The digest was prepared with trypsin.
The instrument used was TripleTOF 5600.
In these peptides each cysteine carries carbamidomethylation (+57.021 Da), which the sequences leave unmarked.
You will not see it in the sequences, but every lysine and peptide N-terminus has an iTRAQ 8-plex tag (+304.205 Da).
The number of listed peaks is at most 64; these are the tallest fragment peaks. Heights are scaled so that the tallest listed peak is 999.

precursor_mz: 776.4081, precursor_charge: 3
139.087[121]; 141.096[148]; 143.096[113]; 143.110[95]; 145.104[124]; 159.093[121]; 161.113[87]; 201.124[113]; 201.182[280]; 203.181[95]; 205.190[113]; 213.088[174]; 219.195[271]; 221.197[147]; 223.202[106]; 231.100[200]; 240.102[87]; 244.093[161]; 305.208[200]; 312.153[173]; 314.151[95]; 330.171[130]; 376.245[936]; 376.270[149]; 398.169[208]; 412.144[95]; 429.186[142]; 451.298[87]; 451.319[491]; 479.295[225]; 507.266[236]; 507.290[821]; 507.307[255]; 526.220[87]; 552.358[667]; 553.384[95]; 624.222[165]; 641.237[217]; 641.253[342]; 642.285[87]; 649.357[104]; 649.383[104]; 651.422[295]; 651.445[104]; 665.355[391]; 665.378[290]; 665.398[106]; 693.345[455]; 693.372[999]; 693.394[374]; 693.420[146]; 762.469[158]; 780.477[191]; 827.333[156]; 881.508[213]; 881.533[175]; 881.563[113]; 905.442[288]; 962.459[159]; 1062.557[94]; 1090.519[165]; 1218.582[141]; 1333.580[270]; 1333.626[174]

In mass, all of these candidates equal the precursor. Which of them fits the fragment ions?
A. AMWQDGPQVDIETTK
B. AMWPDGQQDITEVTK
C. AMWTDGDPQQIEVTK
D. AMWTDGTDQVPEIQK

Option B.

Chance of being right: 99%
Peak assignments: b3 (693.372), b1 (376.245), b2 (507.290), y2 (552.358), y1 (451.319), internal PDGQQD (641.253), a3 (665.378), b5 (905.442), a2 (479.295), internal PDGQ (398.169), y4 (780.477), y5 (881.533), internal PD (213.088), b9 (1333.626), b7 (1090.519), internal QD (244.093), b6 (962.459), y4-H2O (762.469), b8 (1218.582), immonium W (159.093), internal VT (201.124), y3 (651.445)